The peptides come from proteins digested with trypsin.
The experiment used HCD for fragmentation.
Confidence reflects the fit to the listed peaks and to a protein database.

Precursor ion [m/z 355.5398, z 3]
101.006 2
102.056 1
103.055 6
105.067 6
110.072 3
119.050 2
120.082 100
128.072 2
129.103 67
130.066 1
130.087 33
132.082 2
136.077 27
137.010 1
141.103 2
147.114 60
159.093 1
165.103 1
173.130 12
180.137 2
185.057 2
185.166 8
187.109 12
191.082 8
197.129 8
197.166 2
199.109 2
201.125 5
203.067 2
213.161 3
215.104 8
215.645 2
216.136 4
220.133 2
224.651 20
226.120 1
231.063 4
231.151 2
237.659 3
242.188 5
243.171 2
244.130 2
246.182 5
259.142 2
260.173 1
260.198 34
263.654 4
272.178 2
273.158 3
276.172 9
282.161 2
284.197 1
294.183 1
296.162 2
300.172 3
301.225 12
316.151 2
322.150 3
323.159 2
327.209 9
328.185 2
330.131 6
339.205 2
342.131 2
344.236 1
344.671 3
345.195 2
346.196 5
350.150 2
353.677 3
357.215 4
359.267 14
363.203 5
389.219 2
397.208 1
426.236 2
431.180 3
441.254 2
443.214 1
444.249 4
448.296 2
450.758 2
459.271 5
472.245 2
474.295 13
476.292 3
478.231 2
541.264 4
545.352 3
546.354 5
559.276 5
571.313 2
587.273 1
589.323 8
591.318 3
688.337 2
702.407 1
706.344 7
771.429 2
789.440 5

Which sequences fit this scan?
  FKSLDDVIK (confidence 99%)

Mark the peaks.
120.08: F immonium | 129.10: y1-H2O | 147.11: y1 | 260.20: y2 | 130.09: y1-NH3 | 359.27: y3 | 474.30: y4 | 187.11: DV-CO internal | 173.13: SL-CO internal | 276.17: b2 | 215.10: DV internal | 589.32: y5 | 185.17: VI-CO internal | 706.34: b6 | 330.13: DDV internal | 201.13: SL internal | 363.20: b3 | 242.19: y2-H2O | 459.27: y8++ | 789.44: y7 | 444.25: KSLD internal | 231.06: DD internal | 216.14: KS internal | 431.18: SLDD internal | 591.32: b5 | 344.67: b6-H2O++ | 353.68: b6++ | 476.29: b4 | 213.16: VI internal | 448.30: a4 | 345.20: b3-H2O | 296.16: b5++ | 450.76: y8-NH3++ | 688.34: b6-H2O | 316.15: SLD internal | 180.14: y3++ | 571.31: y5-H2O | 243.17: y2-NH3 | 771.43: y7-H2O | 203.07: DD-CO internal | 702.41: y6 | 443.21: LDDV internal

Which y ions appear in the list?
y1, y2, y3, y4, y5, y6, y7 and y8.

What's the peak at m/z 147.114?
m/z 147.114 is assigned as y1, that is, the last residue (K), charge 1+.

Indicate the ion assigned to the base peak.
The signal at m/z 120.082 is annotated F immonium: the immonium ion of phenylalanine.